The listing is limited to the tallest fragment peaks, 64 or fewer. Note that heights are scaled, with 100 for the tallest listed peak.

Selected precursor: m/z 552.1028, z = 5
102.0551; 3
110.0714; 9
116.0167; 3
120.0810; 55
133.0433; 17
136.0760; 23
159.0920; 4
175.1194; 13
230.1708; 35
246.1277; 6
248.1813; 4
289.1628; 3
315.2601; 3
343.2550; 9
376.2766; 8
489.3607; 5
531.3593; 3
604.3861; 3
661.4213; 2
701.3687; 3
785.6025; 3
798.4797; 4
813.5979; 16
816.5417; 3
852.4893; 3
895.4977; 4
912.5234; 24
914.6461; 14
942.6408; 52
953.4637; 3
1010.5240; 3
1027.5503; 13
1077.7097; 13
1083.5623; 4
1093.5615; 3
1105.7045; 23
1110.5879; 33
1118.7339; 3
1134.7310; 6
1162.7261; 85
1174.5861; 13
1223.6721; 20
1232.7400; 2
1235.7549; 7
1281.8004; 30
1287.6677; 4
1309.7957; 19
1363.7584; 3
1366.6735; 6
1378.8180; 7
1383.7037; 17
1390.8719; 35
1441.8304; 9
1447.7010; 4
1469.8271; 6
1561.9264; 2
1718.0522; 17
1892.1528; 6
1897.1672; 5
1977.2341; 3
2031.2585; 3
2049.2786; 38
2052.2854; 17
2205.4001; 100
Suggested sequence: (tmt)-LLK(tmt)EYGFC(cam)IM(ox)DNHK(tmt)ER
Probability correct: 0.99
Calculated monoisotopic mass: 2755.4758 Da
Precursor error: +0.7 ppm
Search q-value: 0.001
Source protein: DNA topoisomerase 1 (TOP1, P11387)
Residues: 334-349
Organism: Homo sapiens
Precursor neutral mass: 2755.478 Da
Order not fixed by the main ion series: L2-K3, K14-E15
Fragment annotation:
175.1194  y1 +R
661.4213  y3 +K(tmt)E
798.4797  y4 +H
912.5234  y5 +N
1027.5503  y6 +D
1174.5861  y7 +M(ox)
1287.6677  y8 +I
1447.7010  y9 +C(cam)
343.2550  b1 +(tmt)-L
813.5979  b3 +LK(tmt)
942.6408  b4 +E
1105.7045  b5 +Y
1162.7261  b6 +G
1309.7957  b7 +F
1469.8271  b8 +C(cam)
895.4977  y5-NH3
1010.5240  y6-NH3
1110.5879  y7-CH4SO
1223.6721  y8-CH4SO
1383.7037  y9-CH4SO
315.2601  a1
785.6025  a3
914.6461  a4
1077.7097  a5
1134.7310  a6
1281.8004  a7
1441.8304  a8
102.0551  imm E
110.0714  imm H
120.0810  imm F
133.0433  imm C(cam)
136.0760  imm Y
230.1708  intact tag

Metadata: Sampled organism(s): Homo sapiens. Sample details: strain: iPSC line with NKX2-1 GFP and SFTPC tdTomato reporters; material: iPSC-derived alveolar epithelial type 2 cells; genotype: doxycycline-inducible KRAS G12D in AAVS1; extract: whole proteome; tmt mix: doxycycline vs vehicle. enzyme=trypsin. Spectra from Q Exactive HF-X. Peaks come from MaxQuant's processed lists, in which most multiply charged fragments are given as 1+.